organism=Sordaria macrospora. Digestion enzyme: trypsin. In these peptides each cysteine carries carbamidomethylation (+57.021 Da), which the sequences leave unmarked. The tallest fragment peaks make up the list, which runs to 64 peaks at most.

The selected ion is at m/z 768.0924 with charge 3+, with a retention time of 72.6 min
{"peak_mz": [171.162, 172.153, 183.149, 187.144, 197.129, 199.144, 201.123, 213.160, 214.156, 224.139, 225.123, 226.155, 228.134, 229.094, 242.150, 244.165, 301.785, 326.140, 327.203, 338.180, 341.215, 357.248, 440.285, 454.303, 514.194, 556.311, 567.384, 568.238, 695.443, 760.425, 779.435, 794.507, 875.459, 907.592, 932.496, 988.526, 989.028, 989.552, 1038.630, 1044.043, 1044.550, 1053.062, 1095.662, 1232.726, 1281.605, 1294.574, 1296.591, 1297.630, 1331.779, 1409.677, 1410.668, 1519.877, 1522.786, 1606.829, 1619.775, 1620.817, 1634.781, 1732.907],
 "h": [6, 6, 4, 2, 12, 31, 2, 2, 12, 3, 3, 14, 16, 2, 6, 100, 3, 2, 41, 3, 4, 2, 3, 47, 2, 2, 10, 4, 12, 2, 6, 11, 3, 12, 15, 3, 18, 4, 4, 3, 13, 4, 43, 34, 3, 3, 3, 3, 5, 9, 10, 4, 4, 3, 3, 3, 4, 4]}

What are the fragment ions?
  244.165 y2
  357.248 y3
  454.303 y4
  567.384 y5
  695.443 y6
  794.507 y7
  907.592 y8
  1038.630 y9
  1095.662 y10
  1232.726 y11
  1331.779 y12
  1519.877 y14
  760.425 y14^2
  988.526 y18^2
  199.144 b2
  327.203 b3
  440.285 b4
  226.155 y2-18
  1044.043 y19-17^2
  201.123 int(TV)
  213.160 int(LV)
  214.156 int(QL-28)
  228.134 int(VQ)
  229.094 int(NN)
  242.150 int(QL)
  338.180 int(TVH)
  341.215 int(VQL)

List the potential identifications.
VVQLNNDSTVHGMLVQLPLPK
Reliability: 99%

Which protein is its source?
C-1-tetrahydrofolate synthase, cytoplasmic (SMACR_06300, A0A8S9A023), residues 292 to 312.

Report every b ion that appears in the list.
b2, b3 and b4.